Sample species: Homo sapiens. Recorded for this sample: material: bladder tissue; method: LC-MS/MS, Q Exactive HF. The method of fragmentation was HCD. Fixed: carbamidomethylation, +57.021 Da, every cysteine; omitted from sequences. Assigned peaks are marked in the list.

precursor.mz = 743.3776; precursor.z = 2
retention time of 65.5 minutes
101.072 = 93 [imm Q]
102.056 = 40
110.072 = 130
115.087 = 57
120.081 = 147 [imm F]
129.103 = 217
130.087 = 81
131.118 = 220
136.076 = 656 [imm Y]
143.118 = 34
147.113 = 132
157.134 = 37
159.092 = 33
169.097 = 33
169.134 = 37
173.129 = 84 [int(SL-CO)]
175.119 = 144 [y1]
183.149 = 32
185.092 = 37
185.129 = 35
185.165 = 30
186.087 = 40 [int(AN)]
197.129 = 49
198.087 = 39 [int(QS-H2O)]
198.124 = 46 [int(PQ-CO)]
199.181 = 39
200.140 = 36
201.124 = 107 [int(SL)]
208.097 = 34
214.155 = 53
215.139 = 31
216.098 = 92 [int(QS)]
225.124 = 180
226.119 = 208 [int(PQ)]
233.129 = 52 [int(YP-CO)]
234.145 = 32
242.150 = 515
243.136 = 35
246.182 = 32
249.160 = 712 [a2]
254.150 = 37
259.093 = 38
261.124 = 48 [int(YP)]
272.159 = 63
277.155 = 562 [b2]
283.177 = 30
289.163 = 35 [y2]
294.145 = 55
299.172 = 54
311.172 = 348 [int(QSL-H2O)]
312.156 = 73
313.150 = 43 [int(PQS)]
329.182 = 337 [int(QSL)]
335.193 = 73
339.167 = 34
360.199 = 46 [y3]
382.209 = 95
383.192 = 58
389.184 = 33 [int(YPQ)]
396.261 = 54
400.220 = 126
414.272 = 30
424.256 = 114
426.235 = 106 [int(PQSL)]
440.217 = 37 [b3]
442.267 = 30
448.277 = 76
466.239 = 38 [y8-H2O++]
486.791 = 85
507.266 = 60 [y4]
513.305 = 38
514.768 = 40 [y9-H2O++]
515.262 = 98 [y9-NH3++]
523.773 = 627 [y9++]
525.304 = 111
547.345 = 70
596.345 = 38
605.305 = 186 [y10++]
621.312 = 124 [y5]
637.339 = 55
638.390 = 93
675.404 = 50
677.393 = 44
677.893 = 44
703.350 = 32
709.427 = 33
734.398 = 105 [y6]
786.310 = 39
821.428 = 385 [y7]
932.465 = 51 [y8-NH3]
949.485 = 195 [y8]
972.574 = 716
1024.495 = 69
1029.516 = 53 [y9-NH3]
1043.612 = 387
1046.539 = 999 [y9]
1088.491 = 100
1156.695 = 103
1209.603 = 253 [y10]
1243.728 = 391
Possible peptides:
1. YIYPQSLNFANR, 0.99
Mods: none
Formula: C69H100N18O19
Monoisotopic mass: 1484.7412 Da
Precursor mass error: -0.4 ppm
Intensity explained: 56%
Bond coverage: 10 of 11
Protein match: Dedicator of cytokinesis protein 7 (DOCK7, Q96N67)
Position in protein: 565-576
Taxon: Homo sapiens
Precursor neutral mass: 1484.741 Da
Residues whose order the peaks leave open: Y1-I2